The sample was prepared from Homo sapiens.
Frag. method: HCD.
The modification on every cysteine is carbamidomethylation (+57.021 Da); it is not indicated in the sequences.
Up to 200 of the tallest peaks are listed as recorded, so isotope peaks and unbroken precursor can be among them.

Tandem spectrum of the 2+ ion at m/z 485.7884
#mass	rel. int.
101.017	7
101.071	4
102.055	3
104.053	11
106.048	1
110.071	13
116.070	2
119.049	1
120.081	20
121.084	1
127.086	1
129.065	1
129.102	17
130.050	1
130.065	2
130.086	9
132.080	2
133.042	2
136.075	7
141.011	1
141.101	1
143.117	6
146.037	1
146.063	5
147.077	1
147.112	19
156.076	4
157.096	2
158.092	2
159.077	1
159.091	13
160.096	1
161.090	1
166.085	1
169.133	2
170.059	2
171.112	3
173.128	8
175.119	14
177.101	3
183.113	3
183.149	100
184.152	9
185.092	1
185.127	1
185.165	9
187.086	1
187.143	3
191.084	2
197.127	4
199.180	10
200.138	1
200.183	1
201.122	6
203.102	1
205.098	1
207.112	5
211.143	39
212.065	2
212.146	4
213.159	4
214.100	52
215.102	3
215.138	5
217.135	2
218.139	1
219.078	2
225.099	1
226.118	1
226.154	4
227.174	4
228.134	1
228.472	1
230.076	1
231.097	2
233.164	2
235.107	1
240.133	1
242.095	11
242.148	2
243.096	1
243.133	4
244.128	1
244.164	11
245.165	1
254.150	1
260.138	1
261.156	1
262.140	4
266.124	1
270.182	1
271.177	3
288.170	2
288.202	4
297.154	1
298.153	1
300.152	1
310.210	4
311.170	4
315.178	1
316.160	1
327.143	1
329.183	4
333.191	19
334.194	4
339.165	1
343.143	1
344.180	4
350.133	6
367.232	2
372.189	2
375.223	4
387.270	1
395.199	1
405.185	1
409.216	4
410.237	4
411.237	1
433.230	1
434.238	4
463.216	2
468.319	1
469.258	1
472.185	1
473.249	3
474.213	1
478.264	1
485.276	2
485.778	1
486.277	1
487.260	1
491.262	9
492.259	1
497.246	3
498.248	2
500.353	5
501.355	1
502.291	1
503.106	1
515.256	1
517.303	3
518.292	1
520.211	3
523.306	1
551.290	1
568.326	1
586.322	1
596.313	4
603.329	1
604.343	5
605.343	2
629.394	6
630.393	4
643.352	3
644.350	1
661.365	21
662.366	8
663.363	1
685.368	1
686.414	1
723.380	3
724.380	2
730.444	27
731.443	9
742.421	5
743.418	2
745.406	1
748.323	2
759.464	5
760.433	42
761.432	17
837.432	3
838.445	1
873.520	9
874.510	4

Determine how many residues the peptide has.
The peptide is 9 residues long.

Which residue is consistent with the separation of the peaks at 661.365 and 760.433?
Spacing 99.068 -> valine (V), residue mass 99.068.

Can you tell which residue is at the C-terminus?
Lysine, written K.

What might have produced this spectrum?
PIVGLGTWK
Est. probability: 0.99

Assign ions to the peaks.
mz,ion
129.102,y1-H2O
130.086,y1-NH3
143.117,int. GL-CO
147.112,y1
157.096,int. VG
159.077,int. GT
159.091,imm(W)
160.096,imm(W) isotope
171.112,int. GL
183.149,a2
184.152,a2 isotope
185.165,int. IV-CO
211.143,b2
212.146,b2 isotope
213.159,int. IV
228.134,int. GLG
270.182,int. IVG
310.210,b3
315.178,y2-H2O
329.183,int. GLGT
333.191,y2
334.194,y2 isotope
367.232,b4
434.238,y3
473.249,y4-H2O
491.262,y4
604.343,y5
605.343,y5 isotope
643.352,y6-H2O
644.350,y6-H2O isotope
661.365,y6
662.366,y6 isotope
742.421,y7-H2O
743.418,y7-H2O isotope
760.433,y7
761.432,y7 isotope
873.520,y8